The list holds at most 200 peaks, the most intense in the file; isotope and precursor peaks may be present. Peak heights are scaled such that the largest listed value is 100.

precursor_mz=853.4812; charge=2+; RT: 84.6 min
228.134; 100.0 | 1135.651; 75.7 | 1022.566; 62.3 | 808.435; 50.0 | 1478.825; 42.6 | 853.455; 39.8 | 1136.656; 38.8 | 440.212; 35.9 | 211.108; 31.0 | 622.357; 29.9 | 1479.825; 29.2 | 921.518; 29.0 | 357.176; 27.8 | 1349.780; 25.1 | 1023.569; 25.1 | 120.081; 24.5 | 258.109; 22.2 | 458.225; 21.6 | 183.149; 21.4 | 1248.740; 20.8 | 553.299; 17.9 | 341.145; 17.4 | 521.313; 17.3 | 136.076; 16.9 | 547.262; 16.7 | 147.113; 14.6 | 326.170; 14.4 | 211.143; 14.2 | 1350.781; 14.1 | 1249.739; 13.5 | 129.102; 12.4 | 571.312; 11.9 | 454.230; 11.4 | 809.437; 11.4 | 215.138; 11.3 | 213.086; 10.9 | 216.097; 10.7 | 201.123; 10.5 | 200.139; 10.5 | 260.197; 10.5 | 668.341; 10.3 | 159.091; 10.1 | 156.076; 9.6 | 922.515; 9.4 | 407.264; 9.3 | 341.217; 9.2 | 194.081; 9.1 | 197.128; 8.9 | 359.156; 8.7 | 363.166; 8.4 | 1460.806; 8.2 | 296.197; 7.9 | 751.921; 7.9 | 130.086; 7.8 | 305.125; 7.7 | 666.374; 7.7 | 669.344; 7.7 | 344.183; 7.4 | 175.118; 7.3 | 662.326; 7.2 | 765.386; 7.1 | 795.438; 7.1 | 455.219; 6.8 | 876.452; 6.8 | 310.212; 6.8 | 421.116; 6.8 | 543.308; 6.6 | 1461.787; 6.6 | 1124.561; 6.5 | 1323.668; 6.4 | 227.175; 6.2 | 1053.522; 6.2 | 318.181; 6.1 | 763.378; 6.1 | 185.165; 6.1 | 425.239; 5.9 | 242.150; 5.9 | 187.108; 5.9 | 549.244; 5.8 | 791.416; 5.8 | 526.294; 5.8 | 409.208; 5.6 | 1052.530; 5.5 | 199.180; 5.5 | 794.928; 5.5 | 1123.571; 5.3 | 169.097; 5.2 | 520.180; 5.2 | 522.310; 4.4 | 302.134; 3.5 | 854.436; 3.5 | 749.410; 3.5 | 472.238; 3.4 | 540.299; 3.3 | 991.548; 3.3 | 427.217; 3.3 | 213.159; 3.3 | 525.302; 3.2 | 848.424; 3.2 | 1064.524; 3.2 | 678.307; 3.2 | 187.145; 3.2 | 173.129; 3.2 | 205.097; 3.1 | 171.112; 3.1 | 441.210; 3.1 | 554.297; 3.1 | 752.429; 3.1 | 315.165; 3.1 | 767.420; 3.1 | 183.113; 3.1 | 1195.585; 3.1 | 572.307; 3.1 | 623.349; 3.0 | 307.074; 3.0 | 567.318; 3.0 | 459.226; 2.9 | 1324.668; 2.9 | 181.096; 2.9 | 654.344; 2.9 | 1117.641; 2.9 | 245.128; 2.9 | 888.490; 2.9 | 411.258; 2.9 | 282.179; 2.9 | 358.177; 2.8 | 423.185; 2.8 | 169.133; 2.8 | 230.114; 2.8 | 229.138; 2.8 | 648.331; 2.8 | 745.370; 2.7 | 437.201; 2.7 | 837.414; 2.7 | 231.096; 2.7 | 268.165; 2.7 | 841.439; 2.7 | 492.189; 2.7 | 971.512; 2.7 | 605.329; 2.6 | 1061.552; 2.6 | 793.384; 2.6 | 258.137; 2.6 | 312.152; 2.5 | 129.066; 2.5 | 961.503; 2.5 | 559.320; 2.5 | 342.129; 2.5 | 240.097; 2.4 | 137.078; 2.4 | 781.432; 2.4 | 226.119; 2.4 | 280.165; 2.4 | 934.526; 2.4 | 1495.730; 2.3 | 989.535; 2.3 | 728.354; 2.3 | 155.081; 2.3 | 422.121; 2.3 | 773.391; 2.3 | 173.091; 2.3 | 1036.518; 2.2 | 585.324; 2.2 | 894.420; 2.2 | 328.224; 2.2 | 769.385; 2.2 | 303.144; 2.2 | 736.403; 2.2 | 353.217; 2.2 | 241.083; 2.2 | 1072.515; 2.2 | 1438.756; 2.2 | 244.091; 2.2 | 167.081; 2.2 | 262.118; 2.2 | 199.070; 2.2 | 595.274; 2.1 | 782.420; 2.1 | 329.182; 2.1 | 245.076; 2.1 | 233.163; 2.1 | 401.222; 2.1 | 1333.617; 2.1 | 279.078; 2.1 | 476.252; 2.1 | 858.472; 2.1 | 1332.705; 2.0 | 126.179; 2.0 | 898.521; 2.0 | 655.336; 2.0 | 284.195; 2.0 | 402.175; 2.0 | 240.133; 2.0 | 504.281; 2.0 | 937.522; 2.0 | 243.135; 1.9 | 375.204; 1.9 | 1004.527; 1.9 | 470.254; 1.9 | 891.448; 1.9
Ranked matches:
#1 VQETILTLWTNFIK (confidence 80%)
#2 VQETLLTLWTNFIK (confidence 20%)
Ions assigned (first sequence):
147.113: y1
260.197: y2
407.264: y3
521.313: y4
622.357: y5
808.435: y6
921.518: y7
1022.566: y8
1135.651: y9
1248.740: y10
1349.780: y11
1478.825: y12
228.134: b2
357.176: b3
458.225: b4
571.312: b5
898.521: b8
129.102: y1-18
130.086: y1-17
504.281: y4-17
605.329: y5-17
791.416: y6-17
1117.641: y9-18
559.320: y9-18^2+
1460.806: y12-18
1461.787: y12-17
795.438: y13-17^2+
211.108: b2-17
440.212: b4-18
553.299: b5-18
666.374: b6-18
767.420: b7-18
200.139: a2
329.182: a3
187.145: internal TI-28
197.128: internal TI-18
199.180: internal IL-28
213.086: internal ET-18
215.138: internal TI
216.097: internal TN
227.175: internal IL
230.114: internal QE-28
231.096: internal ET
240.097: internal QE-18
258.109: internal QE
262.118: internal NF
310.212: internal TIL-18
326.170: internal ETI-18
328.224: internal TIL
341.145: internal QET-18
344.183: internal ETI
359.156: internal QET
363.166: internal TNF
375.204: internal NFI
402.175: internal WTN
472.238: internal QETI
476.252: internal TNFI
549.244: internal WTNF
120.081: immonium F
159.091: immonium W
229.138: b2 isotope
358.177: b3 isotope
459.226: b4 isotope
554.297: b5-18 isotope
809.437: y6 isotope
922.515: y7 isotope
1023.569: y8 isotope
1136.656: y9 isotope
1249.739: y10 isotope
1350.781: y11 isotope
1479.825: y12 isotope

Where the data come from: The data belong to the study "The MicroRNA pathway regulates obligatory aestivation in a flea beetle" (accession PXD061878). The sample comes from Psylliodes chrysocephalus. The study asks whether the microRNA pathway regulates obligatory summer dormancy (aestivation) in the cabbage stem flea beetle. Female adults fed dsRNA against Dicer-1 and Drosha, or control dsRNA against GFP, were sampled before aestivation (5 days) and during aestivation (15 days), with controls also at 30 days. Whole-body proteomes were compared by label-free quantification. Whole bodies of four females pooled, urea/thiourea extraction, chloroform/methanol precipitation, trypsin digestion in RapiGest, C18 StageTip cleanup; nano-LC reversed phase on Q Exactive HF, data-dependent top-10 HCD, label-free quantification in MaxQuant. For digestion, trypsin was used. Precursor fragmentation: HCD.